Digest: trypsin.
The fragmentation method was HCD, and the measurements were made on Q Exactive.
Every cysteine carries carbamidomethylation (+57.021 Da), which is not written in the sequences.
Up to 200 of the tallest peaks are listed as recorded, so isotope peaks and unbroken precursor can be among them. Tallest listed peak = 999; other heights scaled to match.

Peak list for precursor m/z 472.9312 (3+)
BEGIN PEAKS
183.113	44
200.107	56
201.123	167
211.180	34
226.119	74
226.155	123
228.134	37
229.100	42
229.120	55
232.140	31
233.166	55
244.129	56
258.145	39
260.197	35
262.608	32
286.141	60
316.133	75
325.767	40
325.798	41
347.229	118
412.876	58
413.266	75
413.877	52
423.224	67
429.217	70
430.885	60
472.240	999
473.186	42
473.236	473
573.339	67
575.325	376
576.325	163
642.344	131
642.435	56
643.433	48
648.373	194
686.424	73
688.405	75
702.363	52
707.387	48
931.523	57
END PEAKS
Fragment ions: {"183.113": "b(2)-H2O", "201.123": "b(2)", "258.145": "b(3)", "260.197": "y(2)", "286.141": "internal-LGD", "316.133": "internal-PMS", "347.229": "y(3)", "429.217": "internal-LPMS", "472.240": "internal-DLDK", "575.325": "y(5)", "576.325": "y(5)+i", "688.405": "y(6)", "931.523": "y(8)"}
Best hit: SLGDLDKLPMSLK
Posterior probability: 0.99
Chemical formula: C62H109N15O20S; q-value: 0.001